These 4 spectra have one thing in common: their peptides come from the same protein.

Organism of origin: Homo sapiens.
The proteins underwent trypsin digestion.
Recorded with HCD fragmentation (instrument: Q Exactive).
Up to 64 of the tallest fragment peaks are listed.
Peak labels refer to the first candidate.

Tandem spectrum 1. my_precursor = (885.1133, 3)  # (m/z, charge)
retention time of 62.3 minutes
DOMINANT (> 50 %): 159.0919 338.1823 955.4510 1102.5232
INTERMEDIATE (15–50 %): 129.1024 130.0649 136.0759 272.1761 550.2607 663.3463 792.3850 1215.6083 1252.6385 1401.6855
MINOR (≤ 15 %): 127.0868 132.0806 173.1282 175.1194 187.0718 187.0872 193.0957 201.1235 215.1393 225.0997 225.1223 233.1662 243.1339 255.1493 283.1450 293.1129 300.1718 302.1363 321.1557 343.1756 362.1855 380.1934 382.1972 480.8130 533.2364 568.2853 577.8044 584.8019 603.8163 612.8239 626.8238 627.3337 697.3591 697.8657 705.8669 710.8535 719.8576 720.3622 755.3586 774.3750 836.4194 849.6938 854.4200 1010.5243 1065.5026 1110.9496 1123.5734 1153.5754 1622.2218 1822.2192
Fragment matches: y2 at 338.18; y8 at 1102.52; y7 at 955.45; imm W at 159.09; y4 at 550.26; y6 at 792.39; y9 at 1215.61; y5 at 663.35; internal WI-CO at 272.18; b11 at 1252.64; imm Y at 136.08; y10 at 1401.69; b3 at 380.19; y1 at 175.12; a2 at 215.14; y4-NH3 at 533.24; b7 at 854.42; b11++ at 626.82; b12-H2O++ at 710.85; y2-NH3 at 321.16; b3-H2O at 362.19; internal YE at 293.11; internal WI at 300.17; b2 at 243.13; b10-H2O++ at 568.29; internal HS at 225.10; b10 at 1153.58; b12++ at 719.86; b6 at 755.36; internal EG at 187.07; y6-H2O at 774.38; internal GVW at 343.18; b2-H2O at 225.12
Interpretation: EIHSC[Carbamidomethyl]KVLEGVWIFYELPN[Deamidated]YR, near certain, 99%

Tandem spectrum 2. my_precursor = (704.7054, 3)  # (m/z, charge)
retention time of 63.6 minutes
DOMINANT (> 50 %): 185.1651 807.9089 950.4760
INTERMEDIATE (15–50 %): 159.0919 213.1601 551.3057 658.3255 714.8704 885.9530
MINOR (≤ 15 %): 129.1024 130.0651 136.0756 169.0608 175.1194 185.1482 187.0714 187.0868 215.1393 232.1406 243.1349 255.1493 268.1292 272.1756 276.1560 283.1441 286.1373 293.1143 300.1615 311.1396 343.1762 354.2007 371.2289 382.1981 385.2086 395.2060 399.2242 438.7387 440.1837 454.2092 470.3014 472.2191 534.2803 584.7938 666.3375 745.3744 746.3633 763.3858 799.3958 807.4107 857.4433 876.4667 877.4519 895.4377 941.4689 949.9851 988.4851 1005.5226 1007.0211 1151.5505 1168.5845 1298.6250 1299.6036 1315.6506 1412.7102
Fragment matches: a2 at 185.17; y15++ at 950.48; y12++ at 807.91; y14++ at 885.95; y4 at 551.31; b2 at 213.16; y10++ at 658.33; y11++ at 714.87; imm W at 159.09; y16++ at 1007.02; y9++ at 584.79; y6 at 763.39; y6-NH3 at 746.36; y10-NH3 at 1298.63; y15-H2O++ at 941.47; b4 at 399.22; internal LE at 243.13; internal EG at 187.07; internal GVW at 343.18; internal EGVW at 472.22; y10 at 1315.65; y7++ at 438.74; y4++ at 276.16; imm Y at 136.08; y13++ at 857.44; y7 at 876.47; internal LE-CO at 215.14; y4-NH3 at 534.28; y8 at 1005.52; a4 at 371.23; y2 at 232.14; y1 at 175.12; y6++ at 382.20; y9-NH3 at 1151.55; y8-NH3 at 988.49; internal FY-CO at 283.14; internal YE at 293.11; internal FYE at 440.18; y12-NH3++ at 799.40; y5 at 666.34; internal FY at 311.14; internal EG-H2O at 169.06; y9 at 1168.58
Interpretation: VLEGVWIFYELPN[Deamidated]YRGR, near certain, 99%

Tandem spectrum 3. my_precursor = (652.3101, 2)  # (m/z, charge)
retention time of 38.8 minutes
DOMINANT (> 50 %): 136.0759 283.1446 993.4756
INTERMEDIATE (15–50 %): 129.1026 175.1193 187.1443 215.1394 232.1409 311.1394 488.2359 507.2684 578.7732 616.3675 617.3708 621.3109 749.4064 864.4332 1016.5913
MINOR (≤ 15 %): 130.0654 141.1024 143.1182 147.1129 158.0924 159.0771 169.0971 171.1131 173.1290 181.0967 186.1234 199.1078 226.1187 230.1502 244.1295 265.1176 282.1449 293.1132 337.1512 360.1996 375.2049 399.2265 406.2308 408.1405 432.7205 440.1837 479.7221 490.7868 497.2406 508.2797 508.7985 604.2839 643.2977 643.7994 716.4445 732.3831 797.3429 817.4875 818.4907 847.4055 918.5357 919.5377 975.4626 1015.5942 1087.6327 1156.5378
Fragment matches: a2 at 283.14; imm Y at 136.08; y8 at 993.48; y7 at 864.43; y5 at 621.31; y6 at 749.41; y9++ at 578.77; b2 at 311.14; y4 at 507.27; y1 at 175.12; y8-H2O++ at 488.24; y2 at 232.14; y3 at 360.20; y7++ at 432.72; y9 at 1156.54; y8++ at 497.24; internal DK at 244.13; internal YE at 293.11; internal YE-CO at 265.12; y8-H2O at 975.46; p-NH3++ at 643.80; internal YED at 408.14; y6++ at 375.20; y5-NH3 at 604.28; y1-NH3 at 158.09; b3 at 440.18; y7-NH3 at 847.41; p-H2O++ at 643.30; y6-NH3 at 732.38; b6 at 797.34
Interpretation: FYEDKNFQGR, near certain, 99%

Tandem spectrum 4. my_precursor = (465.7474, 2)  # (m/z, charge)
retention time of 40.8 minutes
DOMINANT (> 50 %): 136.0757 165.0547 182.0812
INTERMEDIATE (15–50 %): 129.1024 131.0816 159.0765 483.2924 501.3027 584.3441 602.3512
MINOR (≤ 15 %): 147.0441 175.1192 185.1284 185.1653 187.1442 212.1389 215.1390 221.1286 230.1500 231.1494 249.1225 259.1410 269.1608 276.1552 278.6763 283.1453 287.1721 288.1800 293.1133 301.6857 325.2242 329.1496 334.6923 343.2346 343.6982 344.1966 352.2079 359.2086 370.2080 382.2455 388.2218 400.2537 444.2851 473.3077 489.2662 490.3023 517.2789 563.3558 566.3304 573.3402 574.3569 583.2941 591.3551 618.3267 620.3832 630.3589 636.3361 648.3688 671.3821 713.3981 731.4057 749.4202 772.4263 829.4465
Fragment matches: imm Y at 136.08; y1 at 182.08; b6 at 602.35; b5-H2O at 483.29; b6-H2O at 584.34; b2 at 159.08; a2 at 131.08; b5 at 501.30; y2 at 329.15; b7-H2O at 731.41; internal TF-CO at 221.13; internal TK at 230.15; b4-H2O at 370.21; b7 at 749.42; internal TF at 249.12; b4 at 388.22; internal GTK-H2O at 269.16; internal TK-H2O at 212.14; internal GTKI at 400.25; internal TKI at 343.23; a5 at 473.31; internal GTK at 287.17; internal KITF at 490.30; internal IT at 215.14; y7 at 829.45; a6 at 574.36; y5 at 671.38; internal TKIT at 444.29; y6 at 772.43; internal IT-CO at 187.14; internal TKI-H2O at 325.22
Interpretation: TGTKITFY, near certain, 99%

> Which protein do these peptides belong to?
Gamma-crystallin S (CRYGS, P22914).

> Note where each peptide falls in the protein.
TGTKITFY (4-11), FYEDKNFQGR (10-19), EIHSCKVLEGVWIFYELPNYR (126-146), VLEGVWIFYELPNYRGR (132-148).

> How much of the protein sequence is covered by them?
22% of the protein: 39 of 178 residues.